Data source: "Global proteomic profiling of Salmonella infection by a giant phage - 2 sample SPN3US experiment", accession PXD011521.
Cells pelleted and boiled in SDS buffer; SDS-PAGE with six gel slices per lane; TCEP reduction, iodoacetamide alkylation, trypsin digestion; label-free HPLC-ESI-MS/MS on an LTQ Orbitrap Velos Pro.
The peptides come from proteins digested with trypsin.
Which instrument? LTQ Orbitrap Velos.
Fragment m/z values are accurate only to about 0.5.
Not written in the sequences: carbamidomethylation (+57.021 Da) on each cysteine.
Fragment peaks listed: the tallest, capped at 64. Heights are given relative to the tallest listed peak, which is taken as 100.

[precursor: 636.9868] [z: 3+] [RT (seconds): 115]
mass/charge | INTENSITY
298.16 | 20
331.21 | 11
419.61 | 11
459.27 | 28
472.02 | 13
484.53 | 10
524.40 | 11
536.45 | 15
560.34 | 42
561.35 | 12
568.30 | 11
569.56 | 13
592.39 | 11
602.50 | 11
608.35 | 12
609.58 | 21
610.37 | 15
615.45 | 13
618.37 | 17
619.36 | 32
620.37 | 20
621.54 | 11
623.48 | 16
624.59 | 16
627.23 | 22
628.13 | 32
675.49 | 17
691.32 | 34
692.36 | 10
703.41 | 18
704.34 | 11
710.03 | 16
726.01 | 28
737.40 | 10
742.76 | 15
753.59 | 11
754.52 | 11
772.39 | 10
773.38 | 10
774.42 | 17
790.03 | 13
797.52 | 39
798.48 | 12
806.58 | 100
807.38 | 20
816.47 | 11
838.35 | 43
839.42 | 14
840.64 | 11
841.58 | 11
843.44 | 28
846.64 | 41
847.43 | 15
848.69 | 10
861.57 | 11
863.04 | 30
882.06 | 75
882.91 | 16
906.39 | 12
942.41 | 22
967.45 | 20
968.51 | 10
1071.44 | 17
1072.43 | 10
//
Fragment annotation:
m/z 298.16: b3
m/z 331.21: y3
m/z 459.27: y4
m/z 536.45: b10++
m/z 560.34: y5
m/z 561.35: y5 isotope
m/z 675.49: b12++
m/z 691.32: y6
m/z 726.01: b13++
m/z 772.39: b7
m/z 790.03: b14++
m/z 797.52: y14-H2O++
m/z 806.58: y14++
m/z 838.35: y7
m/z 839.42: y7 isotope
m/z 843.44: b8
m/z 846.64: b15++
m/z 863.04: y15++
m/z 882.06: b16++
m/z 942.41: b9
m/z 967.45: y8
m/z 968.51: y8 isotope
m/z 1071.44: b10
m/z 1072.43: b10 isotope
Best match: LAIPMDMAVEFMTQIAK - 99%
PTMs: none
Theoretical neutral mass: 1907.9559 Da
Precursor mass error: -9.1 ppm
Intensity explained: 54%
Neutral mass: 1907.939 Da
Order taken from the database: L1-A2, P4-M7